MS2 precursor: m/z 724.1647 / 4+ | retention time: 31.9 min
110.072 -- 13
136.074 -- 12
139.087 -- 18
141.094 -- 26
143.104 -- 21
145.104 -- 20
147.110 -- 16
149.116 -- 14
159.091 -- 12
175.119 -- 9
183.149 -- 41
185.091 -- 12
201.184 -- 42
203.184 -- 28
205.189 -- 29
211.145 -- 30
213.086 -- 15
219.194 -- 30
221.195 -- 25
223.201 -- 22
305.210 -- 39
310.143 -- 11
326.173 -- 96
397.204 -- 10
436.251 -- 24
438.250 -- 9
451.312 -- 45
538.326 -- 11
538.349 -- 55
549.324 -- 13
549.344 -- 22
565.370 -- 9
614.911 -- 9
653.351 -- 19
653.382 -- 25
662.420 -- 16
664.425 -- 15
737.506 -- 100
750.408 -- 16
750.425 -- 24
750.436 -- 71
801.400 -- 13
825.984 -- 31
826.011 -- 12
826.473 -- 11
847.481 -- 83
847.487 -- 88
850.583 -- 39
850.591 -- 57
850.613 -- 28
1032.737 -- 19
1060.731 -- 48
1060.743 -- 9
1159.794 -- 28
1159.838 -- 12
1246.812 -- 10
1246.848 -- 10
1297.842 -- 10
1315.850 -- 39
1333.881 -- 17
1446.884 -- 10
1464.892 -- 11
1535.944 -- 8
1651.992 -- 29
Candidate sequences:
1) [iTRAQ8plex]-K[iTRAQ8plex]IPIVSSMADPLDAPPDSK[iTRAQ8plex] (prob. 99%)
Modifications: an iTRAQ 8-plex tag on the N-terminus, an iTRAQ 8-plex tag on K1 and an iTRAQ 8-plex tag on K19
Elemental formula: C108[13C]21H217N30[15N]3O38S
Precursor error: -3.5 ppm
Share of listed intensity explained: 39%
Cleavages seen: 14 of 18
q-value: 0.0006
Protein's organism: Felis catus
Measured neutral mass: 2892.630 Da
Fragment assignments:
305.210	intact tag
397.204	internal-ADPL
451.312	y1
538.349	y2
614.911	b6-H2O++
653.382	y3
737.506	b1
750.425	y4
825.984	b10++
847.481	y5
850.591	b2
1032.737	a4
1060.731	b4
1159.794	b5
1246.848	b6
1315.850	b7-H2O
1333.881	b7
1446.884	b8-H2O
1464.892	b8
1535.944	b9

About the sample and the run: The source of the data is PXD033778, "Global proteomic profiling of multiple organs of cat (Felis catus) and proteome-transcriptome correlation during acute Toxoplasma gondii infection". Species of origin: Felis catus. Sample conditions: time: 7 days post-infection. Peptides were produced with trypsin as the protease. The experiment used TripleTOF 5600 as its mass spectrometer.